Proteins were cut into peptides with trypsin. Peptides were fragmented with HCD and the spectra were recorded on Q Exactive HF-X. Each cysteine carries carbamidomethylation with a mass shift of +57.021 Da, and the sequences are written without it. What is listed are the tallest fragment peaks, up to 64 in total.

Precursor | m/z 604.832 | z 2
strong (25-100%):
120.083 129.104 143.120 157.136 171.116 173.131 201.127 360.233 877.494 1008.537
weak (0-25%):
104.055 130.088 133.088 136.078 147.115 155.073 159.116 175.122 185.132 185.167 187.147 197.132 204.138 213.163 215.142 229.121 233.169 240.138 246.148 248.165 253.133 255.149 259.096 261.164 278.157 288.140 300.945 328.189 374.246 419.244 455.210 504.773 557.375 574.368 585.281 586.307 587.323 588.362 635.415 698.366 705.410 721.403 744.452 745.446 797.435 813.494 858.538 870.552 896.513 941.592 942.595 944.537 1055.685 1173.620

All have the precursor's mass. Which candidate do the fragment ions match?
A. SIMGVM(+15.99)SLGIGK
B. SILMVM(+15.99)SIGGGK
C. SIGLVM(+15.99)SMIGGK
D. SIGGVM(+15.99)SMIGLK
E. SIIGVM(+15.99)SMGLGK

A

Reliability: confident
Ion assignments:
- 147.115: y1
- 204.138: y2
- 374.246: y4
- 574.368: y6
- 721.403: y7
- 877.494: y9
- 1008.537: y10
- 504.773: y10(2+)
- 201.127: b2
- 129.104: y1-H2O
- 130.088: y1-NH3
- 813.494: y9-CH4SO
- 944.537: y10-CH4SO
- 173.131: a2
- 288.140: int. MGV
- 104.055: M immonium